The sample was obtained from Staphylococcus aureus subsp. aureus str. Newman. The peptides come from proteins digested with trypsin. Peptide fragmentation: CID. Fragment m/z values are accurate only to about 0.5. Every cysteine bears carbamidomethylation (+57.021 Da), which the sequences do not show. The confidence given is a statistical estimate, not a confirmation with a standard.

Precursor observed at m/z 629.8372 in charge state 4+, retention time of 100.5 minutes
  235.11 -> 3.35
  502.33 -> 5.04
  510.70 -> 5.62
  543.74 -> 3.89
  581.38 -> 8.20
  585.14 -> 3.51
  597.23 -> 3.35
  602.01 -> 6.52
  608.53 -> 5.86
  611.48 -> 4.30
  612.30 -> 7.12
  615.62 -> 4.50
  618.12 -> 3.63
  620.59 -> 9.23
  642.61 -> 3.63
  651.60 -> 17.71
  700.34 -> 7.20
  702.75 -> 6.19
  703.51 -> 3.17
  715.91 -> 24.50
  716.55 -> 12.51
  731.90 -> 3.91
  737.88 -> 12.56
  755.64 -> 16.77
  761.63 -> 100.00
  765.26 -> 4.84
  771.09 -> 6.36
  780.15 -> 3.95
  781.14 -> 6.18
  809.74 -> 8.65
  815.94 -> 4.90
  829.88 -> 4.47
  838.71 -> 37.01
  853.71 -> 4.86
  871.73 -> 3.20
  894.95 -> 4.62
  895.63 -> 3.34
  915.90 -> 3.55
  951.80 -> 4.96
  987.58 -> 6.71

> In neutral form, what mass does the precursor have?
A neutral mass of 2515.320 Da follows from (m/z − 1.00728) × 4.

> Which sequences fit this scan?
- AYAIKIDPDVEVDKGTDALQNLK (almost certain, 99%)

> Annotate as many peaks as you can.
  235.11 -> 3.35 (b2)
  502.33 -> 5.04 (y4)
  510.70 -> 5.62 (unknown)
  543.74 -> 3.89 (unknown)
  581.38 -> 8.20 (y16(3+))
  585.14 -> 3.51 (unknown)
  597.23 -> 3.35 (unknown)
  602.01 -> 6.52 (y11(2+))
  608.53 -> 5.86 (b11(2+))
  611.48 -> 4.30 (unknown)
  612.30 -> 7.12 (unknown)
  615.62 -> 4.50 (unknown)
  618.12 -> 3.63 (unknown)
  620.59 -> 9.23 (unknown)
  642.61 -> 3.63 (unknown)
  651.60 -> 17.71 (y12(2+))
  700.34 -> 7.20 (unknown)
  702.75 -> 6.19 (unknown)
  703.51 -> 3.17 (unknown)
  715.91 -> 24.50 (unknown)
  716.55 -> 12.51 (unknown)
  731.90 -> 3.91 (unknown)
  737.88 -> 12.56 (y20(3+))
  755.64 -> 16.77 (y21-H2O(3+))
  761.63 -> 100.00 (y21(3+))
  765.26 -> 4.84 (unknown)
  771.09 -> 6.36 (unknown)
  780.15 -> 3.95 (unknown)
  781.14 -> 6.18 (unknown)
  809.74 -> 8.65 (unknown)
  815.94 -> 4.90 (unknown)
  829.88 -> 4.47 (unknown)
  838.71 -> 37.01 (unknown)
  853.71 -> 4.86 (unknown)
  871.73 -> 3.20 (y16(2+))
  894.95 -> 4.62 (unknown)
  895.63 -> 3.34 (unknown)
  915.90 -> 3.55 (b17(2+))
  951.80 -> 4.96 (unknown)
  987.58 -> 6.71 (b9)